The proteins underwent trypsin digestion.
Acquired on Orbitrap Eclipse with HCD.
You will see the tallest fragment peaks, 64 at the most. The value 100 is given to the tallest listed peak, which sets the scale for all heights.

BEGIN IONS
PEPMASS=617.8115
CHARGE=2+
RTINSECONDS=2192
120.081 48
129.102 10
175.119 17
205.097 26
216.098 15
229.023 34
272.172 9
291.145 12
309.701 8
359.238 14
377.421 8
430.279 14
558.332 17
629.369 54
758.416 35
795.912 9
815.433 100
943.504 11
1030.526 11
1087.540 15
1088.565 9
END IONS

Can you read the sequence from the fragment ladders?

The 2+ precursor ion, m/z 617.8115, has neutral mass 1233.608 Da.

The y series is read from the C-terminus and starts from water plus a proton (19.018):
y1 175.119: +156.101 = R
y3 359.238: +184.119 = perhaps A + L/I (order unknown)
y4 430.279: +71.041 = A
y5 558.332: +128.053 = Q
y6 629.369: +71.037 = A
y7 758.416: +129.047 = E
y8 815.433: +57.017 = G
y9 943.504: +128.071 = Q
y10 1030.526: +87.022 = S
y11 1087.540: +57.014 = G
Taking the last y ion from MH+ leaves 147.08 = F

The steps fix FGSQGEAQA[184.119]R, where a mass stands for residues that they leave open.

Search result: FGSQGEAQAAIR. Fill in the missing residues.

AI accounts for the 184.119 gap (calc. 184.121).
Calculated mass 1233.610 Da; observed 1233.608 Da.

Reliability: near certain, 99%
Fragment annotation:
mz,ion
120.081,F immonium
175.119,y1
205.097,b2
216.098,int. SQ
359.238,y3
430.279,y4
558.332,y5
629.369,y6
758.416,y7
815.433,y8
943.504,y9
1030.526,y10
1087.540,y11